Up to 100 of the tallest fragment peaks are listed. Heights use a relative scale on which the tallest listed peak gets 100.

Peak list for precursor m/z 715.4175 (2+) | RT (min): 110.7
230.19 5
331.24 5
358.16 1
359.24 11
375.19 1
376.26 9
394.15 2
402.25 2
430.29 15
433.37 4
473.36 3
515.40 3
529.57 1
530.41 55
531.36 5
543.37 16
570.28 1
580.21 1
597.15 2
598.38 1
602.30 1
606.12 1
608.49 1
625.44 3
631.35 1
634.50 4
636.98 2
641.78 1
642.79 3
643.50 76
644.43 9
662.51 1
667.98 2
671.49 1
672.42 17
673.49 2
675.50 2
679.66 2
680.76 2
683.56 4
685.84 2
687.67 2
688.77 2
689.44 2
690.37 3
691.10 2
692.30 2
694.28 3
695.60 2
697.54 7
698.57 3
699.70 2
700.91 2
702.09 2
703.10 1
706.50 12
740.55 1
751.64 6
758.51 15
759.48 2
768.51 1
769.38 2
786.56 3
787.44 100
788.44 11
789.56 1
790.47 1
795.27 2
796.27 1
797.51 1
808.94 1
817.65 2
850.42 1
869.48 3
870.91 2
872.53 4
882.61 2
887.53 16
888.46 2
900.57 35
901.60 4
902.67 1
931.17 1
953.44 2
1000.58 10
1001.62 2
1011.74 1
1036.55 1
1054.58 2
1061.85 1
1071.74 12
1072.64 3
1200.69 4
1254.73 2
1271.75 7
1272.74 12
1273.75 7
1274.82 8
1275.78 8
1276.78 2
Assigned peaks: [(376.26, "y1+ +K[+229.1629]"), (433.37, "y2+ +G"), (530.41, "y3+ +P"), (643.50, "y4+ +L"), (758.51, "y5+ +D"), (887.53, "y6+ +E"), (1000.58, "y7+ +I"), (1071.74, "y8+ +A"), (359.24, "b1+ +[+229.1629]-E"), (430.29, "b2+ +A"), (543.37, "b3+ +I"), (672.42, "b4+ +E"), (787.44, "b5+ +D"), (900.57, "b6+ +L"), (1054.58, "b8+ +PG"), (625.44, "y4-H2O+"), (869.48, "y6-H2O+"), (331.24, "a1+"), (402.25, "a2+"), (515.40, "a3+"), (872.53, "a6+"), (706.50, "p-H2O++"), (531.36, "y3+ isotope"), (644.43, "y4+ isotope"), (673.49, "b4+ isotope"), (788.44, "b5+ isotope"), (888.46, "y6+ isotope"), (901.60, "b6+ isotope"), (1001.62, "y7+ isotope"), (1072.64, "y8+ isotope")]
Matches:
- [+229.1629]-EAIEDLPGK[+229.1629]	confident, 99%
Modified residues: a TMT 6/10/11-plex tag on the N-terminus and a TMT 6/10/11-plex tag on K9; Chemical formula: C58[13C]8H110N12[15N]2O20; Protein match: ATP-binding cassette sub-family C member 4 (Abcc4, E9Q236); Position in protein: 1157-1165; Organism: Mus musculus

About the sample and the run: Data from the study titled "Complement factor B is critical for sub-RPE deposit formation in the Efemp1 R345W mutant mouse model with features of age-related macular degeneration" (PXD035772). The sample was sourced from Mus musculus. The proteins underwent trypsin digestion. Data were collected with CID fragmentation on Orbitrap Fusion Lumos. Expect fragment mass errors of up to 0.5 m/z.